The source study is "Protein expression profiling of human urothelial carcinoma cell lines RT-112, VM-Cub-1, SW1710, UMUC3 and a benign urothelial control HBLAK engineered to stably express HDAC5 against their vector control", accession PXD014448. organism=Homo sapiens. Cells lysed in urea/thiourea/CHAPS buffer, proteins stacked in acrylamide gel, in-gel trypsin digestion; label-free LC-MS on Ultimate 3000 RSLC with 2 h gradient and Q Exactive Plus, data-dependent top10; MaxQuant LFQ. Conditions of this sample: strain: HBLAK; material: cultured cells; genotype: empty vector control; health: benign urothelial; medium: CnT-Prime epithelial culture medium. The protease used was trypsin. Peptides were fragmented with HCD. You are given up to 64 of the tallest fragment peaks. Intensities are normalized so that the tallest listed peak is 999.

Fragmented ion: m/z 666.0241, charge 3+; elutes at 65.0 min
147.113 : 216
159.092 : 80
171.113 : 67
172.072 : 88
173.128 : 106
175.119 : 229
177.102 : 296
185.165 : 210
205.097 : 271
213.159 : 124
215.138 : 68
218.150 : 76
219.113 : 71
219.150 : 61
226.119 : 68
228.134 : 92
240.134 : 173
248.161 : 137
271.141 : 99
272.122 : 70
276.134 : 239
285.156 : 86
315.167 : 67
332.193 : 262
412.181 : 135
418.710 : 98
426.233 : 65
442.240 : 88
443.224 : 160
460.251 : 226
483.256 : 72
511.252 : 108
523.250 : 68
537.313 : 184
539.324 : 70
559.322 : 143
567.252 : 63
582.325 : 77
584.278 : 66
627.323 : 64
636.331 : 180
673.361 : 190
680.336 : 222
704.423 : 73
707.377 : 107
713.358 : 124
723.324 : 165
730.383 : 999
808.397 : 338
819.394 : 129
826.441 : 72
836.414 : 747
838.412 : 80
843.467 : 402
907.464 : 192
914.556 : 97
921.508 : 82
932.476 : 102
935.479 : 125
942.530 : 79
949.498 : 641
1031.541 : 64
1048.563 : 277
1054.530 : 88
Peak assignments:
* 147.113 = y1 +K
* 218.150 = y2 +A
* 332.193 = y3 +N
* 460.251 = y4 +Q
* 559.322 = y5 +V
* 673.361 = y6 +N
* 730.383 = y7 +G
* 843.467 = y8 +L
* 942.530 = y9 +V
* 171.113 = b1 +(cam)-L
* 627.323 = b5
* 1054.530 = b9
* 315.167 = y3-NH3
* 442.240 = y4-H2O
* 443.224 = y4-NH3
* 713.358 = y7-NH3
* 826.441 = y8-NH3
* 271.141 = internal GNV
* 285.156 = internal LGN
ID: (cam)-LPDMLNAEIVLGNVQNAK (highly likely)
Formula: C86H146N24O28S | Calculated mass: 1995.0459 Da | Mass error: +2.3 ppm | Explained intensity: 33% | From protein: U5 small nuclear ribonucleoprotein 200 kDa helicase (SNRNP200, O75643) | Protein positions: 897-914 | Species: Homo sapiens | Neutral mass: 1995.050 Da